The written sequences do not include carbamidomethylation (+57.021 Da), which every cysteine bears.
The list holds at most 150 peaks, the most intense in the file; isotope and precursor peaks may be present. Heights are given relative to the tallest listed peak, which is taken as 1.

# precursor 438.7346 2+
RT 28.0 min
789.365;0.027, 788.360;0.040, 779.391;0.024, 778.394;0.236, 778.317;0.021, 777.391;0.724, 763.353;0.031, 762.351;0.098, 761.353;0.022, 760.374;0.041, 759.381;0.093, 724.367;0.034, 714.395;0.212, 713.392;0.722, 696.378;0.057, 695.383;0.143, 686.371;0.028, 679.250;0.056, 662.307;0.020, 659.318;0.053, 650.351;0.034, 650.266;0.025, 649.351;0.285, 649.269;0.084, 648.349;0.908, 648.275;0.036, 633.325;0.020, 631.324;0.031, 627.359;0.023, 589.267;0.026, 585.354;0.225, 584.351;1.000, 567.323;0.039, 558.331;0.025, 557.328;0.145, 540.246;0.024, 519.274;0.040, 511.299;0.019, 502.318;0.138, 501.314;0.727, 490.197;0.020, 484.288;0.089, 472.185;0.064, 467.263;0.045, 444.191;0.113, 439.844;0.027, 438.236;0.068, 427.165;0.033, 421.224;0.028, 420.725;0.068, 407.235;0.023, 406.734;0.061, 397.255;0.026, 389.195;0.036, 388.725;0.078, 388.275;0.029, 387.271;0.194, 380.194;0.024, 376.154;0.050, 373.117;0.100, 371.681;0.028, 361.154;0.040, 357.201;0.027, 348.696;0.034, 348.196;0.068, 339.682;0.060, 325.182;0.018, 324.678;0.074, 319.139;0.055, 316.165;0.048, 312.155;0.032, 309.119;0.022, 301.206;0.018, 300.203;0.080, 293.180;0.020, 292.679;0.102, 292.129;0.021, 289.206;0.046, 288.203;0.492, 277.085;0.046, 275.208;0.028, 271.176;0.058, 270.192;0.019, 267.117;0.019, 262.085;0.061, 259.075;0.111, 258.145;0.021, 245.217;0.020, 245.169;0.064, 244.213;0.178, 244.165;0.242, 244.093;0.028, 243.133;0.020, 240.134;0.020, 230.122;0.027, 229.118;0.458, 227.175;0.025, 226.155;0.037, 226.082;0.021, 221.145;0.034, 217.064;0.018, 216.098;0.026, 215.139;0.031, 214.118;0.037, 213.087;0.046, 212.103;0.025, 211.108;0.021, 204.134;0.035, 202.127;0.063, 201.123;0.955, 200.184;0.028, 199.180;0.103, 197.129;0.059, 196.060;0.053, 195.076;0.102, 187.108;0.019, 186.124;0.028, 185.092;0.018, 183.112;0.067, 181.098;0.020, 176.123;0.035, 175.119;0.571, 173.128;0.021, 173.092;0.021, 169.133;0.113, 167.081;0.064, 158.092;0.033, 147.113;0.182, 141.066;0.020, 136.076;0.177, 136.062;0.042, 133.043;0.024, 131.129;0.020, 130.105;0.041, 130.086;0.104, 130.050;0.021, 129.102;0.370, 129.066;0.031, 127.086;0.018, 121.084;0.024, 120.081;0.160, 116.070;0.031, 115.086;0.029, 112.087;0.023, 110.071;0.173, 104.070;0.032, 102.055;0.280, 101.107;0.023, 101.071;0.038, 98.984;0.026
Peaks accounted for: {"175.119": "y1 +R", "288.203": "y2 +I", "387.271": "y3 +V", "501.314": "y4 +N", "648.349": "y5 +M[+15.9949]", "324.678": "y5++", "777.391": "y6 +E", "389.195": "y6++", "229.118": "b2 +VE", "376.154": "b3 +M[+15.9949]", "490.197": "b4 +N", "589.267": "b5 +V", "158.092": "y1-NH3", "270.192": "y2-H2O", "271.176": "y2-NH3", "484.288": "y4-NH3", "584.351": "y5-CH4SO", "631.324": "y5-NH3", "292.679": "y5-CH4SO++", "316.165": "y5-NH3++", "713.392": "y6-CH4SO", "759.381": "y6-H2O", "357.201": "y6-CH4SO++", "380.194": "y6-H2O++", "211.108": "b2-H2O", "312.155": "b3-CH4SO", "472.185": "b4-H2O", "201.123": "a2", "406.734": "precursor-CH4SO++", "186.124": "internal NV-CO", "214.118": "internal NV", "259.075": "internal EM[+15.9949]-H2O", "262.085": "internal M[+15.9949]N", "277.085": "internal EM[+15.9949]", "361.154": "internal M[+15.9949]NV", "102.055": "Imm-E", "112.087": "Imm-R-NH3", "176.123": "y1 isotope", "202.127": "a2 isotope", "230.122": "b2 isotope", "289.206": "y2 isotope", "293.180": "y5-CH4SO++ isotope", "325.182": "y5++ isotope", "388.275": "y3 isotope", "407.235": "precursor-CH4SO++ isotope", "502.318": "y4 isotope", "585.354": "y5-CH4SO isotope", "649.351": "y5 isotope", "650.351": "y5 2nd isotope", "714.395": "y6-CH4SO isotope", "778.394": "y6 isotope", "779.391": "y6 2nd isotope"}
Proposed sequence: VEM[+15.9949]NVIR
Match confidence: secure, 99%
Mods: oxidation on M3; Monoisotopic mass: 875.4535 Da; Matched intensity: 65%; Cleavages seen: 6 of 6; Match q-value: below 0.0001; Precursor neutral mass: 875.455 Da; Stretches of unproven order: none

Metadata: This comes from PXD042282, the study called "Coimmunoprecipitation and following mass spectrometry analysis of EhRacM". Biological source: Entamoeba histolytica HM-1:IMSS. The sample: strain: HM-1:IMSS; material: trophozoites; genotype: HA-EhRacM overexpression; treatment: DSP crosslinking; medium: BIS medium; extract: anti-HA co-immunoprecipitation eluate. Enzyme: trypsin. Acquired on Orbitrap Fusion Lumos.